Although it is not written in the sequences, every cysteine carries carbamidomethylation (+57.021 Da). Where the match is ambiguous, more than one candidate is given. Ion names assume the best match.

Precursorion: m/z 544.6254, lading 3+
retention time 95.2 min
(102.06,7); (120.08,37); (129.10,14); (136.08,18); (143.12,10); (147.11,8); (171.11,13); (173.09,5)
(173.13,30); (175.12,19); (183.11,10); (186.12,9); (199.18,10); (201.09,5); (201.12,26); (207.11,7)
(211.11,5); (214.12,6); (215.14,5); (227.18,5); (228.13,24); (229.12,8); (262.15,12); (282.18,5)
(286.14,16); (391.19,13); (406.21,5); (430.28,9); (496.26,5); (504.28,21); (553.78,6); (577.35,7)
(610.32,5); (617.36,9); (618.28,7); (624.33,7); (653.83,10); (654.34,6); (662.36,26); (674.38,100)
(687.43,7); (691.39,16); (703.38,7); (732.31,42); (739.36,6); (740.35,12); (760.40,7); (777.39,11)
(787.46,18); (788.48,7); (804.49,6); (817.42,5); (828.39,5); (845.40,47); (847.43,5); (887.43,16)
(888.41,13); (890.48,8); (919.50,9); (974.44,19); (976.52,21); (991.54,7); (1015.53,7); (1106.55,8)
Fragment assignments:
y(1) 175.12
y(2) 262.15
y(3) 391.19
y(4) 504.28
y(5) 617.36
y(6) 674.38
y(7) 787.46
b(2) 186.12
b(6) 618.28
b(7) 732.31
b(8) 845.40
immonium E 102.06
ID: KGDTSENLIGLLESR
Match confidence: very high, 99%
Other candidates: -
Modifications: none
Elemental formula: C68H118N20O26
Monoisotopic mass: 1630.8526 Da
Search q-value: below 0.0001
Likely interfering peptide: IGDLNFAALR/2 at m/z 545.31, with b(2) 171.11, b(3) 286.14, y(4) 430.28, y(6) 691.39, y(8) 919.50, y(9) 976.52

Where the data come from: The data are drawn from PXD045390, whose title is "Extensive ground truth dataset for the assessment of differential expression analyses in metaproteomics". Protease: trypsin. Instrument: Orbitrap Exploris 480, HCD.